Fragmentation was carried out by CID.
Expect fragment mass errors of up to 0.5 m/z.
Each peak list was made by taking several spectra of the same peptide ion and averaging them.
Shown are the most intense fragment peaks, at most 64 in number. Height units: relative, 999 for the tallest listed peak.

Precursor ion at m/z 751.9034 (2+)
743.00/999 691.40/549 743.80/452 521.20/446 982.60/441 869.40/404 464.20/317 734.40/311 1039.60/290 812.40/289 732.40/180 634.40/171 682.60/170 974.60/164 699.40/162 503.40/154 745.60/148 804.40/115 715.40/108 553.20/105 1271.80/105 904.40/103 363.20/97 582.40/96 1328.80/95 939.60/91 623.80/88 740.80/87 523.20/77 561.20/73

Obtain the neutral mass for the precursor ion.
Computed: 1501.792 Da. Method: (m/z − 1.00728) × 2.

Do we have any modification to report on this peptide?
Negative.

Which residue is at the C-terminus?
Arginine, R.

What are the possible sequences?
EIQSAAVIGLGTMGR [99%]

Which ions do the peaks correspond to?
{"y3": 363.20, "y4": 464.20, "y5": 521.20, "y6": 634.40, "y7": 691.40, "y8": 804.40, "y10": 974.60, "y11++": 523.20, "b7": 699.40, "b8": 812.40, "b9": 869.40, "b10": 982.60, "b11": 1039.60, "b13": 1271.80, "b14": 1328.80, "b6-H2O": 582.40, "precursor-H2O++": 743.00}

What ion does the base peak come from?
The signal at m/z 743.00 is annotated precursor-H2O++: the whole peptide after loss of water.

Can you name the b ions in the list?
b7, b8, b9, b10, b11, b13 and b14.